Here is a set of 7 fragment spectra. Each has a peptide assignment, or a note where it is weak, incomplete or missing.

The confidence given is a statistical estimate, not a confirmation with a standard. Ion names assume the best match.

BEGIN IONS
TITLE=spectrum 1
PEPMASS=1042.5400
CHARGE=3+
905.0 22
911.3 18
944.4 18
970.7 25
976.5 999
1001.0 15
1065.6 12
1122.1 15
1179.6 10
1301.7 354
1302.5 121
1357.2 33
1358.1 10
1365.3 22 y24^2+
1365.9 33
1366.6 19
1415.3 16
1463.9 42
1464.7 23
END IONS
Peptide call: SLPVQPFDLEIGSEIHPETNLSLEGLYK (confidence 0.60)

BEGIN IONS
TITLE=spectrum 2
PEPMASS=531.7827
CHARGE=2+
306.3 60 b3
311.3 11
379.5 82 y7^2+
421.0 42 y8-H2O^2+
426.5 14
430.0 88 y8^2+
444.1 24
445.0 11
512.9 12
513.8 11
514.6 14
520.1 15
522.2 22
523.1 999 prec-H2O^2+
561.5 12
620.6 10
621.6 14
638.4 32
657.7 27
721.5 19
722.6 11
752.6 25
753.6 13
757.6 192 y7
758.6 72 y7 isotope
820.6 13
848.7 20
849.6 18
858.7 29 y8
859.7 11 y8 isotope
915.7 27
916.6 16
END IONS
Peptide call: GFTPVSDLAR (confidence 0.90)
Error: +0.3 ppm | Backbone bonds with an ion: 2 of 9 | Residues whose order the peaks leave open: G1-F2, P4-R10

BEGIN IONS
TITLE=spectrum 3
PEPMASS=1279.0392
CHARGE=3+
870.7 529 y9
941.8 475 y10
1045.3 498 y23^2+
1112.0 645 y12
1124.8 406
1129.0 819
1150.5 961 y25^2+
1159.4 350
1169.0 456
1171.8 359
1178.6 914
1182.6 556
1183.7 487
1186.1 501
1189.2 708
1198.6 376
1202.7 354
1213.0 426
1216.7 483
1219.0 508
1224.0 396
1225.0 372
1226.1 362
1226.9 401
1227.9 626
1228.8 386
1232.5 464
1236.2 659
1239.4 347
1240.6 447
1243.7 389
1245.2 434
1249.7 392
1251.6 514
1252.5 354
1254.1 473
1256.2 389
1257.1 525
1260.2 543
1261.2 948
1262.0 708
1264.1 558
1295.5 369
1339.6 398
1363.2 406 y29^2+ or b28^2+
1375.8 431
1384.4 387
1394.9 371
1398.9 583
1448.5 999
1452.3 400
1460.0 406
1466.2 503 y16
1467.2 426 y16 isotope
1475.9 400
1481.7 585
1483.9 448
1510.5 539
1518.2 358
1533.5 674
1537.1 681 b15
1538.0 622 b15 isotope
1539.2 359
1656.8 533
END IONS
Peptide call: AWGGLLGFDHGIIQAPLGPDISGPALVAAVANAGAIGVLR (confidence 0.90)
Error: +0.3 ppm | Backbone bonds with an ion: 6 of 39 | Residues whose order the peaks leave open: A1-A15, P16-L17, G18-P24, A25-A28, A29-V30, N32-R40

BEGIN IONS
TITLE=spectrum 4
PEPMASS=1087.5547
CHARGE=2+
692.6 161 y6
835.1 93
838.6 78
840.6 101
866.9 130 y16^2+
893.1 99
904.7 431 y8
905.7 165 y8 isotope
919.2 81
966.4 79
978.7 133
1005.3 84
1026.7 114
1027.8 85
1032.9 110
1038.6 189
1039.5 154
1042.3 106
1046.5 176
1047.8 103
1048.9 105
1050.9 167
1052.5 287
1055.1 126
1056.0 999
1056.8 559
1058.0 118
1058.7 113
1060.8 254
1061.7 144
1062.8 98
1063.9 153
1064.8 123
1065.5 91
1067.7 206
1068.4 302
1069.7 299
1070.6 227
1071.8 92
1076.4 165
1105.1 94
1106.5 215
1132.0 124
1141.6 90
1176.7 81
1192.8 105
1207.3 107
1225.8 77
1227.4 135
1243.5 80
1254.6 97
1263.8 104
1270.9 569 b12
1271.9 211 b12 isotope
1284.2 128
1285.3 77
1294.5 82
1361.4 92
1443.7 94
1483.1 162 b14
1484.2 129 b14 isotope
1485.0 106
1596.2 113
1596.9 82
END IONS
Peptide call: LITDVGNTVNKDPDIGDLM[Oxidation]K (confidence 0.90)
Error: +0.6 ppm | Backbone bonds with an ion: 3 of 19 | Species: Selaginella moellendorffii | Residues whose order the peaks leave open: L1-D4, V5-D12, P13-D14, I15-K20

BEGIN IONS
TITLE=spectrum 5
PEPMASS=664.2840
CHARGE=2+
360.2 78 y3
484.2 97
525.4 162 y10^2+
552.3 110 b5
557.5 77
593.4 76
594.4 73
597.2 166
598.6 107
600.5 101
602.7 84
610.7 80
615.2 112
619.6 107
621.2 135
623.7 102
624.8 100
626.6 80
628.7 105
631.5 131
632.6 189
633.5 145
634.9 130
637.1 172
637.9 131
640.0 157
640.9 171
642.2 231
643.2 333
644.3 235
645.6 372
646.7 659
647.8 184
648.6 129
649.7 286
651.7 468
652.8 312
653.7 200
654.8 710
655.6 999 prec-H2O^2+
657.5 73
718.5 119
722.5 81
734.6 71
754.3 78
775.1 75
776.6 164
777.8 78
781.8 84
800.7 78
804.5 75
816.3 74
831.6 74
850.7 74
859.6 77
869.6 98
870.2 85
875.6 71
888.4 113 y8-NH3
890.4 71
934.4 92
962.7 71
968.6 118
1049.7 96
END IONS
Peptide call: YDSGEDPGFANR (confidence 0.90)
Error: +4.4 ppm | Backbone bonds with an ion: 3 of 11 | Residues whose order the peaks leave open: Y1-D2, S3-E5, D6-F9, A10-R12

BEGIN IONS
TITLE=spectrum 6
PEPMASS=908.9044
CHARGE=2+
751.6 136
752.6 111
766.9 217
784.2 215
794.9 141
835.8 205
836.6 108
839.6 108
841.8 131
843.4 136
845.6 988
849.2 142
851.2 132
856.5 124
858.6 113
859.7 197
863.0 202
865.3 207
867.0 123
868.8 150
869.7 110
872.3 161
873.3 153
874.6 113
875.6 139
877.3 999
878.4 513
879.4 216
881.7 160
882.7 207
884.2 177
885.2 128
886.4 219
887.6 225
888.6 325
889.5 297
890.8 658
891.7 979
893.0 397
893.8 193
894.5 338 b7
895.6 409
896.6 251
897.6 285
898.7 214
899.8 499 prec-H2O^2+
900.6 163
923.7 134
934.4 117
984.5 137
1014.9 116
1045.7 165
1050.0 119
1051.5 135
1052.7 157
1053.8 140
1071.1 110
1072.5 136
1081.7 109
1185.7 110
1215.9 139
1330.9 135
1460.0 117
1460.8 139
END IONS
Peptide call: FPLEDYETAM[Oxidation]EQAEK (confidence 0.90)
Error: +3.8 ppm | Backbone bonds with an ion: 1 of 14 | Residues whose order the peaks leave open: F1-E7, T8-K15

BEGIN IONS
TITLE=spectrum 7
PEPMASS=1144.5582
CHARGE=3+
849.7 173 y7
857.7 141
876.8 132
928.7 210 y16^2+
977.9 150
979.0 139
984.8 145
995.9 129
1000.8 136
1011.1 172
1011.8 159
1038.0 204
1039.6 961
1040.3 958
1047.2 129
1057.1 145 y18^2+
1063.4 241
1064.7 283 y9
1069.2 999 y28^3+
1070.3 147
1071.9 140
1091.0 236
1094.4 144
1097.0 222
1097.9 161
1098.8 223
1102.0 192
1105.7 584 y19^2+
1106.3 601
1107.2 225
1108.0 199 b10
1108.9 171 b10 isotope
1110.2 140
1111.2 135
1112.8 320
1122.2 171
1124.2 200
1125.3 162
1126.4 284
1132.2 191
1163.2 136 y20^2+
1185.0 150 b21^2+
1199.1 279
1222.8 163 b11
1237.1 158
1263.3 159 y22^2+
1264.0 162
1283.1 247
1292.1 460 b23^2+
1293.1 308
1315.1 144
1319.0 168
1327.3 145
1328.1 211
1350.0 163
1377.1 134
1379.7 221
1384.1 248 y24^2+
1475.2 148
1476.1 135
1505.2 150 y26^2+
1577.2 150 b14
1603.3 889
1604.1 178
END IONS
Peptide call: NLPVELLQEADPTRPIDESSYSQSVEDIMR (confidence 0.90)
Error: -1.0 ppm | Backbone bonds with an ion: 10 of 29 | Residues whose order the peaks leave open: N1-L2, P3-V4, E5-L6, L7-Q8, E9-A10, T13-R14, P15-Y21, S22-Q23, S24-R30

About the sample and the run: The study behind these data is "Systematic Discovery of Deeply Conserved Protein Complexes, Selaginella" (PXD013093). The biological source of the sample is Selaginella moellendorffii. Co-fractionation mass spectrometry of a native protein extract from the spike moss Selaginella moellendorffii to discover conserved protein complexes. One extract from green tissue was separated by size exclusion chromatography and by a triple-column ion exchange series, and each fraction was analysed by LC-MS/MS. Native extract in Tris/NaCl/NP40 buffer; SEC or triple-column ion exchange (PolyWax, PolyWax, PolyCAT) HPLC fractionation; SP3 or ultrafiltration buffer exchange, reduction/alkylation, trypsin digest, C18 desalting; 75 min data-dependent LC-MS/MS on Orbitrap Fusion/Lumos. Proteins were proteolysed with trypsin. The instrument used was Orbitrap Fusion Lumos. Fragment m/z values are accurate only to about 0.5.